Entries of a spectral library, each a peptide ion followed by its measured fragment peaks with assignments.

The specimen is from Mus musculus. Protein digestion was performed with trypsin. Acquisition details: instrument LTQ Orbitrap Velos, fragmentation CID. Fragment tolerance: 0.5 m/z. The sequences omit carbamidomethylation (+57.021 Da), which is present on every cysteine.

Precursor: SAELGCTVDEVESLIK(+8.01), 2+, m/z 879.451
483.34 23
628.27 29
666.42 98
667.57 29
677.32 28
681.58 26
695.69 26
696.55 41 y6
713.48 28
733.33 100
734.20 42
777.62 33
783.24 28
790.73 27
791.75 31
796.80 44
807.26 23
808.12 28
815.24 39
815.95 25
817.81 25
825.57 25 y7
834.60 35
835.74 31
836.57 27
837.99 33
844.93 28
852.54 60
927.61 37
932.79 32
940.67 98 y8
941.64 25 y8 13C
961.63 26
963.74 38
968.82 45
969.93 37
978.62 31
995.31 30
1001.21 76
1026.00 73
1026.93 25
1039.72 62 y9
1058.73 25
1062.63 30 b10
1066.16 32
1070.81 25
1071.89 33
1089.98 32
1097.11 32
1112.70 34
1118.66 26
1133.98 25
1140.53 91 y10
1144.73 33
1146.56 26
1154.19 48
1167.48 32
1186.01 39
1186.71 42
1276.85 24
1300.76 42 y11
1357.70 61 y12
1358.62 52 y12 13C
1470.86 27 y13
Assignment confidence: almost certain, 99%

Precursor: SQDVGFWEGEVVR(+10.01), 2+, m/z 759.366
284.24 6 y2
314.25 5 b3-NH3
331.23 26 b3
383.38 10 y3
402.29 8 a4
413.42 5 b4-NH3
430.24 14 b4
469.33 5 b5-H2O
554.39 5
569.44 37 y5
570.39 8 y5 13C
589.48 5
599.50 6
606.42 4 a6
616.46 9 b6-H2O
617.45 7
619.30 7
634.33 12 b6
687.45 22
688.48 4
693.41 4
697.40 8
698.52 41 y6
699.46 10 y6 13C
717.59 12
718.56 8
724.29 10
784.23 4
792.86 9
800.47 16
801.45 4
802.49 6 b7-H2O
814.63 5
816.42 5
820.53 9 b7
821.54 4 b7 13C
831.68 5
843.75 4
862.71 8
865.35 4
883.72 6
884.62 88 y7
885.60 22 y7 13C
898.16 5
899.65 15
931.53 8 b8-H2O
949.55 13 b8
950.59 5 b8 13C
991.71 4
996.38 6
1011.80 5
1012.84 4
1031.68 21 y8
1032.73 11 y8 13C
1087.66 7
1088.69 100 y9
1089.66 39 y9 13C
1187.78 13 y10
1188.75 13
1235.65 4
1302.67 22 y11
1303.71 13 y11 13C
1333.74 7 b12
1334.71 4 b12 13C
Assignment confidence: almost certain, 99%